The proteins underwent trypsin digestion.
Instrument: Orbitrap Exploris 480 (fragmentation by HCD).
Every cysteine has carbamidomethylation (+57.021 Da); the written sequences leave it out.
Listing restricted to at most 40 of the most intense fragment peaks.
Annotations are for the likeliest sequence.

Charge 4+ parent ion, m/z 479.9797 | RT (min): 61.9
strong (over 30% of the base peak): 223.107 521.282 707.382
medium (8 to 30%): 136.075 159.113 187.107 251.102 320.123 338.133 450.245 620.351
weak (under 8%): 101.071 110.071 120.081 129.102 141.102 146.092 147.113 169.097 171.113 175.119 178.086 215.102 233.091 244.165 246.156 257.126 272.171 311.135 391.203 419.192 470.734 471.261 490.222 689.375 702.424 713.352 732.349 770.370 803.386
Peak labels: 175.12 = y1, 732.35 = y6, 803.39 = y7, 713.35 = y12++, 770.37 = y13++, 215.10 = b2, 471.26 = y4-NH3, 187.11 = a2, 110.07 = imm. H, 136.08 = imm. Y
Ranked matches:
  DVYNEDKLHADEEALR: strong, 90%
Matched intensity: 15% | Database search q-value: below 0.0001 | Observed mass: 1915.890 Da | Order not shown by the fragments: D1-V2, E5-H9, D11-L15
Apparently also in the isolation window: SYSVAGFAR, charge 2, m/z 479.24; its peaks: 246.16 = y2, 251.10 = b2, 338.13 = b3, 450.25 = y4, 521.28 = y5, 620.35 = y6, 707.38 = y7